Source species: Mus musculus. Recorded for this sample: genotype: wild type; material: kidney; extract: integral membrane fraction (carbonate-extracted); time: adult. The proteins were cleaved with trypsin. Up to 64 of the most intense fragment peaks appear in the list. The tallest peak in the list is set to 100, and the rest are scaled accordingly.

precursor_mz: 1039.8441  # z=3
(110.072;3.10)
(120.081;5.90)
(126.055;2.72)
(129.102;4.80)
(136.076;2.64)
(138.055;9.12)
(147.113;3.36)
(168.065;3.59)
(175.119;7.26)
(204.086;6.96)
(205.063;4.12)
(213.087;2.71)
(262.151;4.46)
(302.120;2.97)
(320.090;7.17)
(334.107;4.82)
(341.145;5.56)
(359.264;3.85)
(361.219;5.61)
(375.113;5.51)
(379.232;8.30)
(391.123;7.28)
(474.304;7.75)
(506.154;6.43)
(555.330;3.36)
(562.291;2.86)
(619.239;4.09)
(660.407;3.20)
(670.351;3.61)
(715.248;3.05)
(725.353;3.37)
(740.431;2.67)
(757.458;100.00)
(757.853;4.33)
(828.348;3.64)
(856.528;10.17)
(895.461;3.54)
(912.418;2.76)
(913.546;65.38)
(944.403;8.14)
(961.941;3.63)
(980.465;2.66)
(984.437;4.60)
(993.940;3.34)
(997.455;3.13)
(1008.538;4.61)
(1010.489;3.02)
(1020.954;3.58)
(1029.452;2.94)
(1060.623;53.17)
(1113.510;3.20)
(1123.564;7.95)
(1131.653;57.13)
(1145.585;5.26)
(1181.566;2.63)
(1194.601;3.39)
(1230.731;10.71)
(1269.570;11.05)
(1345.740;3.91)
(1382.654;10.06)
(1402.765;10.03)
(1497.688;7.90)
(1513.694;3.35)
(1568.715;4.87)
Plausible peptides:
#1 GSDDPDQIREGVLDAM[Oxidation]GDVAFGVPSVIVSR 0.99
Modified residues: oxidation on M16 | Molecular formula: C132H213N37O48S | Monoisotopic mass: 3116.5084 Da | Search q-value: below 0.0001 | From protein: Carboxylesterase 1F (Ces1f, Q91WU0) | Residues: 404-433 | Protein's organism: Mus musculus | Neutral mass: 3116.510 Da
Annotation: 175.12 -> y1, 262.15 -> y2, 361.22 -> y3, 474.30 -> y4, 660.41 -> y6, 757.46 -> y7, 379.23 -> y7^2, 856.53 -> y8, 913.55 -> y9, 1060.62 -> y10, 1131.65 -> y11, 1230.73 -> y12, 1345.74 -> y13, 1402.77 -> y14, 1145.59 -> y22^2, 375.11 -> b4, 715.25 -> b7, 828.35 -> b8, 984.44 -> b9, 1269.57 -> b12, 1382.65 -> b13, 1497.69 -> b14, 1568.72 -> b15, 944.40 -> b18^2, 993.94 -> b19^2, 1029.45 -> b20^2, 740.43 -> y7-NH3, 1020.95 -> b20-NH3^2, 205.06 -> internal-M[Oxidation]G, 213.09 -> internal-DP, 320.09 -> internal-M[Oxidation]GD, 334.11 -> internal-DAM[Oxidation], 341.15 -> internal-PDQ, 120.08 -> imm(F)